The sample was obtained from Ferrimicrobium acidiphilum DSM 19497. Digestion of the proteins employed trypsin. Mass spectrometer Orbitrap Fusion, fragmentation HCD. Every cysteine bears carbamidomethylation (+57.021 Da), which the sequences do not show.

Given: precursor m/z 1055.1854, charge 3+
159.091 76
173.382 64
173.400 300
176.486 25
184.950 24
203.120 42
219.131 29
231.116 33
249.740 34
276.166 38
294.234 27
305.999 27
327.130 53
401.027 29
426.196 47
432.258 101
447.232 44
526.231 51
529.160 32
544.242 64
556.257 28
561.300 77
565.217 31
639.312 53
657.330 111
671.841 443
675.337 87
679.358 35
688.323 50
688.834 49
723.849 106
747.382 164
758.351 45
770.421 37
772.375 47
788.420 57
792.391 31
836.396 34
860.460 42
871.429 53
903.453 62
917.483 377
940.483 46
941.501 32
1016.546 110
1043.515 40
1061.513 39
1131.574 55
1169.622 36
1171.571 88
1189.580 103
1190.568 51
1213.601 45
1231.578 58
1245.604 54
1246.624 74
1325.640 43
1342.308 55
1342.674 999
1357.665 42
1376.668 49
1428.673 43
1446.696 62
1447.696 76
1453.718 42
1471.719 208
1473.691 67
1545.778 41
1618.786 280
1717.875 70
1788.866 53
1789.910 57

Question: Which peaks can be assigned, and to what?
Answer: 276.166 [y2+ +TR], 432.258 [y4+ +GV], 561.300 [y5+ +E], 747.382 [y6+ +W], 860.460 [y7+ +L], 917.483 [y8+ +G], 1016.546 [y9+ +V], 1131.574 [y10+ +D], 1245.604 [y11+ +N], 1342.674 [y12+ +P], 671.841 [y12++], 1471.719 [y13+ +E], 1618.786 [y14+ +F], 1717.875 [y15+ +V], 1788.866 [y16+ +A], 231.116 [b2+ +MV], 675.337 [b6+], 788.420 [b7+ +L], 903.453 [b8+ +D], 1061.513 [b10+ +GT], 1189.580 [b11+ +Q], 1446.696 [b13+ +WA], 1545.778 [b14+ +V], 1325.640 [y12-NH3+], 1453.718 [y13-H2O+], 544.242 [b5-H2O+], 657.330 [b6-H2O+], 770.421 [b7-H2O+], 1043.515 [b10-H2O+], 1171.571 [b11-H2O+], 1357.665 [b12-H2O+], 1428.673 [b13-H2O+], 203.120 [a2+], 327.130 [PND internal], 426.196 [PNDV internal], 159.091 [W immonium], 1447.696 [b13+ isotope]

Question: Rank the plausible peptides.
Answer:
1. MVETTILDGTQWAVFEPNDVGLWEGVTR [confident, 99%]

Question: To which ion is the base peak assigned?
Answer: Ion: y12+. m/z: 1342.674. Corresponds to the last 12 residues (PNDVGLWEGVTR), charge 1+.

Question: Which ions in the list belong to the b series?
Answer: b2, b6, b7, b8, b10, b11, b13 and b14.